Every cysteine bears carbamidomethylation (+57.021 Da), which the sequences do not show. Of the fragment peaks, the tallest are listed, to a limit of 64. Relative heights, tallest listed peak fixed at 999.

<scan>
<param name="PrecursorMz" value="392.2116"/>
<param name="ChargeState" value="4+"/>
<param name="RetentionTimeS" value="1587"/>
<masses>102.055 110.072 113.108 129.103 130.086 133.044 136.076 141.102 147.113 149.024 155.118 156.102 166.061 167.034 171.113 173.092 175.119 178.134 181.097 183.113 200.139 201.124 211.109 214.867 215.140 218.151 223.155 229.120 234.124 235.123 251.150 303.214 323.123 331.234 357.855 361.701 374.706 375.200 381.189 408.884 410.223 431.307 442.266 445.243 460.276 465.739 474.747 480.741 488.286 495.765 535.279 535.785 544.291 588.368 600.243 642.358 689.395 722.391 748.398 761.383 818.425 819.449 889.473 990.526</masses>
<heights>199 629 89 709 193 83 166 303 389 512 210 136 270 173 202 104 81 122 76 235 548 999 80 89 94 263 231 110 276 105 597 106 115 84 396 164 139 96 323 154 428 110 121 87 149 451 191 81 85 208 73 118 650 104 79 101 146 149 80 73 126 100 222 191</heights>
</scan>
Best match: DLLHPTAEEEKRK (0.99)
Modifications: none
Monoisotopic mass: 1564.8209 Da
Precursor mass error: -2.3 ppm
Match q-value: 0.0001
Order taken from the database: D1-L2
Ions assigned: 102.06 -> immonium E, 110.07 -> immonium H, 129.10 -> y1-H2O, 130.09 -> y1-NH3, 147.11 -> y1, 201.12 -> a2, 211.11 -> b2-H2O, 229.12 -> b2, 303.21 -> y2, 374.71 -> b7++, 408.88 -> y10+++, 431.31 -> y3, 445.24 -> y7++, 495.77 -> y8++, 535.28 -> y9-H2O++, 535.79 -> y9-NH3++, 544.29 -> y9++, 689.40 -> y5, 748.40 -> b7, 818.43 -> y6, 889.47 -> y7, 990.53 -> y8

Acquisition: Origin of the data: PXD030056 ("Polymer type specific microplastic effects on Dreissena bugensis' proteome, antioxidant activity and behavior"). Organism: Dreissena rostriformis bugensis. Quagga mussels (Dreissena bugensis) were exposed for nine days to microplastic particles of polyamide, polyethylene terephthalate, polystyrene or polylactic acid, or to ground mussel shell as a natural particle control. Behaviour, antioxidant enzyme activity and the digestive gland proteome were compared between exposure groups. enzyme=trypsin. Instrument for these spectra: Q Exactive HF-X.